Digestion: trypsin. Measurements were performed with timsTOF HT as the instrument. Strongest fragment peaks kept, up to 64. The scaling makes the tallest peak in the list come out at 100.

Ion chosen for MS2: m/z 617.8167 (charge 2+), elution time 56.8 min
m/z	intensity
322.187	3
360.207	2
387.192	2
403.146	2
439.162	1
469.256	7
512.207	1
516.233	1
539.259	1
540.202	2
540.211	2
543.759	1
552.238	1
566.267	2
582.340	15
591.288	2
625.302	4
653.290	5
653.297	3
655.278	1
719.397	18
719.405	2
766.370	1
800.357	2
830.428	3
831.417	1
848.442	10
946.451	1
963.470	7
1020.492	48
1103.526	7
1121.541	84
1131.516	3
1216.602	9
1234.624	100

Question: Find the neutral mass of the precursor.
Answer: 1233.619 Da, i.e. (m/z − 1.00728) × 2.

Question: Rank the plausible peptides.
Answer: ITGDEHLFFR (secure)

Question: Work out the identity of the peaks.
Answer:
  322.187 y2
  469.256 y3
  582.340 y4
  719.397 y5
  360.207 y5^2+
  848.442 y6
  963.470 y7
  1020.492 y8
  1121.541 y9
  387.192 b4
  516.233 b5
  653.290 b6
  766.370 b7
  830.428 y6-H2O
  831.417 y6-NH3
  946.451 y7-NH3
  1103.526 y9-H2O
  1234.624 precursor
  403.146 internal TGDE

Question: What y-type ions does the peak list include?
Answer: y2, y3, y4, y5, y6, y7, y8 and y9.

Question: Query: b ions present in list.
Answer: b4, b5, b6 and b7.

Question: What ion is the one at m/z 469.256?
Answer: The peak at m/z 469.256 comes from y3, that is, the last 3 residues (FFR), charge 1+.

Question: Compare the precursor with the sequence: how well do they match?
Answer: That is an error of +3.7 ppm, since the calculated m/z is 617.8144.